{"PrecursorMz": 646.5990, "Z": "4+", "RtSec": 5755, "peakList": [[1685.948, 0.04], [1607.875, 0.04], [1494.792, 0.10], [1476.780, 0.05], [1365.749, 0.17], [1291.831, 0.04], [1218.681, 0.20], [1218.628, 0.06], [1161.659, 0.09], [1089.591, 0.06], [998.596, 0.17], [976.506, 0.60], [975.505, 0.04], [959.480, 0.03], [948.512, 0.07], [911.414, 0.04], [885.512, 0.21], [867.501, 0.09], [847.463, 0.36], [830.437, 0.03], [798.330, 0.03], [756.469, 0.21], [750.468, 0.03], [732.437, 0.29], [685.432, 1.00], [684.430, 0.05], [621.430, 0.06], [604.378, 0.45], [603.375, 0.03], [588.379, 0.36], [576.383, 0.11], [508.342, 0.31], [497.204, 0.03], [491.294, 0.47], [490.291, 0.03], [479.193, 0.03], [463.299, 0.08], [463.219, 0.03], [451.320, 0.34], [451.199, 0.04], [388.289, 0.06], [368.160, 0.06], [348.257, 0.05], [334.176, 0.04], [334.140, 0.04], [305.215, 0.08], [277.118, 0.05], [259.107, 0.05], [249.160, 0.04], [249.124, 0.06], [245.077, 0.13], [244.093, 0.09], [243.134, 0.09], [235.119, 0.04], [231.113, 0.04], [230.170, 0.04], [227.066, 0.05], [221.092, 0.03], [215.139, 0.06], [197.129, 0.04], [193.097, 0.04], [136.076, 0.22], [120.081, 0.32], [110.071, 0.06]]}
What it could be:
1. [TMTpro]-WIQDEIEFGYIEAPHK[TMTpro], 0.99
Modifications: a TMTpro tag on the N-terminus and a TMTpro tag on K16
Formula: C109[13C]14H181N23[15N]4O33
Theoretical neutral mass: 2582.3666 Da
Precursor mass error: +0.1 ppm
Protein: Protein-arginine deiminase type-2 (Padi2, P20717)
Order taken from the database: none
Ions assigned:
110.071  imm. H
120.081  imm. F
136.076  imm. Y
193.097  internal GY-CO
215.139  internal EI-CO
221.092  internal GY
227.066  internal DE-H2O
235.119  internal PH
243.134  internal EI
244.093  internal QD
245.077  internal DE
249.124  internal EF-CO
259.107  internal EF-H2O
277.118  internal EF
305.215  whole tag
334.140  internal EFG
334.176  internal GYI
368.160  internal FGY
451.320  y1
463.219  internal GYIE
463.299  a1
491.294  b1
497.204  internal EFGY
576.383  a2
588.379  y2
604.378  b2
685.432  y3
732.437  b3
756.469  y4
830.437  b4-NH3
847.463  b4
867.501  y5-H2O
885.512  y5
948.512  a5
959.480  b5-NH3
976.506  b5
998.596  y6
1089.591  b6
1161.659  y7
1218.628  b7
1218.681  y8
1365.749  y9
1476.780  y10-H2O
1494.792  y10
1607.875  y11

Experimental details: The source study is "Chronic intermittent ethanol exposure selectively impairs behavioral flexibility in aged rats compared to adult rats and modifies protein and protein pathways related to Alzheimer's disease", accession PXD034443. Origin (species): Rattus norvegicus. Sample details: material: hippocampus; time: young adult (8 weeks old at start); tmt mix: ethanol gavage and water gavage rats; fraction: 1. Cleaved with trypsin. MS/MS acquired on Q Exactive HF.